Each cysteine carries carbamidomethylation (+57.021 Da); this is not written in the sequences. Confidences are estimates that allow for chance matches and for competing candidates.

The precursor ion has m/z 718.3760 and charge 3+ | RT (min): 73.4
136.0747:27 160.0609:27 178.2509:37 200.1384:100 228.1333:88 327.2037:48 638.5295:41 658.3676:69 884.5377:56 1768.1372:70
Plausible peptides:
1. NLVVGANEDGYHLINVNVGR (0.60)
Measured neutral mass: 2152.106 Da
What each peak is:
136.0747 27 imm(Y)
160.0609 27 none
178.2509 37 none
200.1384 100 a2
228.1333 88 b2
327.2037 48 b3
638.5295 41 none
658.3676 69 y6
884.5377 56 y8
1768.1372 70 none

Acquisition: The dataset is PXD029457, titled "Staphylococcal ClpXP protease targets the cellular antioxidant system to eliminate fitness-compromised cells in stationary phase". The biological material was derived from Staphylococcus aureus. The protease here was trypsin. The experiment used Orbitrap Fusion Lumos as its mass spectrometer.